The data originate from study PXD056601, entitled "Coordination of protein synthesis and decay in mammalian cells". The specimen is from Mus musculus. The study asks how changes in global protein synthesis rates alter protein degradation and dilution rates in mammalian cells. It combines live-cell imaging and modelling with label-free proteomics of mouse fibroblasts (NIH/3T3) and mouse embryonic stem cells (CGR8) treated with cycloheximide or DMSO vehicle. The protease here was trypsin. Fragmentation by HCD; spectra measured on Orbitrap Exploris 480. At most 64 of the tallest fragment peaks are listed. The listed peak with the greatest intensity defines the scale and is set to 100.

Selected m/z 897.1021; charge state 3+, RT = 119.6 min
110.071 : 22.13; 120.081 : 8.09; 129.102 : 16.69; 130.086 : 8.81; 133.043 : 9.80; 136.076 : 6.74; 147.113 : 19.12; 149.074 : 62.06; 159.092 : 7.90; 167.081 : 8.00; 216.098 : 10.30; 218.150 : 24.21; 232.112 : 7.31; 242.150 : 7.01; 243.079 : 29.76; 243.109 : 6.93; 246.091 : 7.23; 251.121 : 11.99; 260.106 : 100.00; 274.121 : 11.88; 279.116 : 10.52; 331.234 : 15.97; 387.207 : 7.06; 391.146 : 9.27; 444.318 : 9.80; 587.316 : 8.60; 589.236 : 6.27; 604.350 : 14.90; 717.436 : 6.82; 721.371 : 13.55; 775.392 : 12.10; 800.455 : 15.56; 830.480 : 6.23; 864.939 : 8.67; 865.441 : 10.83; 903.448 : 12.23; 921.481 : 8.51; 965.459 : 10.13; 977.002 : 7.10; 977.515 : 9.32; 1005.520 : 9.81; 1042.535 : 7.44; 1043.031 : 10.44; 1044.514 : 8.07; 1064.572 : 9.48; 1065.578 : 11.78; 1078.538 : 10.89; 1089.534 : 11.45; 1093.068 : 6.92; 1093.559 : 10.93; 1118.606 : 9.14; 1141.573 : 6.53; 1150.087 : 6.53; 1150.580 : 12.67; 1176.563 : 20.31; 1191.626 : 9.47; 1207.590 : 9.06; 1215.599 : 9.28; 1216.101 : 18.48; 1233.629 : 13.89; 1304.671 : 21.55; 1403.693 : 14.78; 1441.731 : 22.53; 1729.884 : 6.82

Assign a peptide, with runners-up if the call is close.
MQMNTNQLTSVHADLC[Carbamidomethyl]QLC[Carbamidomethyl]LLAK, 0.99

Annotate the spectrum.
147.113 y(1); 218.150 y(2); 331.234 y(3); 444.318 y(4); 604.350 y(5); 717.436 y(6); 1005.520 y(8); 1118.606 y(9); 1233.629 y(10); 1304.671 y(11); 1441.731 y(12); 721.371 y(12)^2; 864.939 y(15)^2; 921.481 y(16)^2; 1042.535 y(18)^2; 1150.087 y(20)^2; 1215.599 y(21)^2; 260.106 b(2); 391.146 b(3); 129.102 y(1)-18; 130.086 y(1)-17; 587.316 y(5)-17; 977.002 y(17)-17^2; 1141.573 y(20)-17^2; 243.079 b(2)-17; 232.112 a(2); 216.098 int NT; 242.150 int QL; 243.109 int NQ; 246.091 int MN; 274.121 int LC[Carbamidomethyl]; 387.207 int LC[Carbamidomethyl]L; 110.071 immonium H; 133.043 immonium C(cam); 865.441 y(15)^2 iso1; 1043.031 y(18)^2 iso1; 1150.580 y(20)^2 iso1; 1216.101 y(21)^2 iso1
Probably co-isolated: MFIGGLSWQTSPDSLR (2+), giving 279.116 b(2); 775.392 y(7); 903.448 y(8); 1089.534 y(9); 1176.563 y(10); 1403.693 y(13)